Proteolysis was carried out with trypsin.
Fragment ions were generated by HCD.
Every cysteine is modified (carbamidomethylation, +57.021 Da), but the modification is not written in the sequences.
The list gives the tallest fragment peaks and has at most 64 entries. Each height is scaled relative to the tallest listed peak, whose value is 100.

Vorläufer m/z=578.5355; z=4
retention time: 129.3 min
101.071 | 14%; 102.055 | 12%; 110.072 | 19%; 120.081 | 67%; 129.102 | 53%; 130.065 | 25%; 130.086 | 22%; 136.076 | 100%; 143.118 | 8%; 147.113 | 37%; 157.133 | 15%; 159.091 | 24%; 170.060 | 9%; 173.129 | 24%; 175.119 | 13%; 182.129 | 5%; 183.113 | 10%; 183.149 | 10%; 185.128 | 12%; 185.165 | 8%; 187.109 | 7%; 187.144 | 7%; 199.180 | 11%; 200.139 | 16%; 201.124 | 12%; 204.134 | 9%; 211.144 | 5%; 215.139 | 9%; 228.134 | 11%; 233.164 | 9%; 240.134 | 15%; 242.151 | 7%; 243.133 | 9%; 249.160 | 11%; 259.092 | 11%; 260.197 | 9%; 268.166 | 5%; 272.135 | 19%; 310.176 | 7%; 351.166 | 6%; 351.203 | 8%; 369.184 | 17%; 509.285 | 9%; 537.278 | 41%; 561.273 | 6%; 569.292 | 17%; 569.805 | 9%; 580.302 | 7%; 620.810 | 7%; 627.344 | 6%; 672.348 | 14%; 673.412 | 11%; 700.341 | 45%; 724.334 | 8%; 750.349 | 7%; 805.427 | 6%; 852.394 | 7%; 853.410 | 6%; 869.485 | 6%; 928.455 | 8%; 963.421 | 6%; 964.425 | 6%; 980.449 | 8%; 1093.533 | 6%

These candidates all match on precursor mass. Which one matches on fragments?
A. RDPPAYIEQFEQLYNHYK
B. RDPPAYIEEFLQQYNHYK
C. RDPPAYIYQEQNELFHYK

RDPPAYIEEFLQQYNHYK, labeled B.

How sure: confident, 99%
Peak assignments:
101.071  immonium Q
102.055  immonium E
110.072  immonium H
120.081  immonium F
129.102  y1-H2O
130.086  y1-NH3
136.076  immonium Y
147.113  y1
215.139  internal IE-CO
242.151  internal LQ
243.133  internal IE
259.092  internal EE
272.135  b2
310.176  y2
369.184  b3
509.285  a5
537.278  b5
561.273  y4
620.810  y9 2+
672.348  a6
700.341  b6
724.334  y5
852.394  y6
963.421  y7-NH3
964.425  y7-NH3 isotope
980.449  y7
1093.533  y8